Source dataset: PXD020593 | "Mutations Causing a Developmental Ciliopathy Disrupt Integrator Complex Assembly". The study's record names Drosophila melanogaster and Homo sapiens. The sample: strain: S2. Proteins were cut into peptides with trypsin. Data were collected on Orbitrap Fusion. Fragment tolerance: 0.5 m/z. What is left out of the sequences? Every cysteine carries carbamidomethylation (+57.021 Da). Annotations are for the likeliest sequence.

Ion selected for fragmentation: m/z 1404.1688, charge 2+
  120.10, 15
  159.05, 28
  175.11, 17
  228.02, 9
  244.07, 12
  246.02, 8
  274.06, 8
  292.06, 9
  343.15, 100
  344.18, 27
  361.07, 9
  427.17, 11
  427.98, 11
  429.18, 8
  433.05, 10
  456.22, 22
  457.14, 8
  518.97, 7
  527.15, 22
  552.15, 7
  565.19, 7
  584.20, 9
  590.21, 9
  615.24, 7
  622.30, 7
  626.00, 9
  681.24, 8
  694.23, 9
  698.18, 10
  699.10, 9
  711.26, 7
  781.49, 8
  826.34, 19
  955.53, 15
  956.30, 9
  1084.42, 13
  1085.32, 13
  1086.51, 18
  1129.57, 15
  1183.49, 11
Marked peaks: 175.11 is y1; 246.02 is y2; 343.15 is y3; 456.22 is y4; 584.20 is y5; 698.18 is y6; 826.34 is y7; 955.53 is y8; 1084.42 is y9; 1183.49 is y10; 292.06 is b3; 565.19 is b5; 228.02 is y2-H2O; 681.24 is y6-NH3; 274.06 is b3-H2O; 120.10 is Imm-F; 159.05 is Imm-W; 457.14 is y4 M+1
Best hit: GFSWSPTDNVIAYWVEEQNQIPAR 0.99
Monoisotopic mass: 2806.3351 Da
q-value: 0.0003
Protein match: Eukaryotic translation initiation factor 3 subunit B (eIF3b, Q0E940)
Location: 341-364
Protein's organism: Drosophila melanogaster
Neutral mass: 2806.323 Da